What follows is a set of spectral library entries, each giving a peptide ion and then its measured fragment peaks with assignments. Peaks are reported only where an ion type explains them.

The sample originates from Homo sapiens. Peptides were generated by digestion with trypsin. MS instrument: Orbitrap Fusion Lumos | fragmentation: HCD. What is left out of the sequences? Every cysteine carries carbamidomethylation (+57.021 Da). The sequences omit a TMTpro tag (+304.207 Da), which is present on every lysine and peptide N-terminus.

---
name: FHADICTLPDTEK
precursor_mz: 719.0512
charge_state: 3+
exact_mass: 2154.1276
mz: [110.071,213.087,295.174,305.214,330.693,388.206,444.748,447.248,451.320,452.283,524.763,566.282,580.362,589.341,660.378,681.409,775.405,796.437,875.479,888.490,893.489,1131.553]
int: [9.6,4.9,8.9,6.5,5.4,100.0,32.9,11.6,37.8,5.7,14.1,27.0,7.9,8.3,5.4,20.9,18.1,13.8,4.7,8.5,60.5,5.1]
label: ["imm(H)","internal PD","b2++","whole tag","b3++","b4++","b5++","y5++","y1+","b1+","b6++","b7-H2O++","y2+","b2+","b3+","y3+","b4+","y4+","y5-H2O+","b5+","y5+","b7-H2O+"]
Reliability: 99%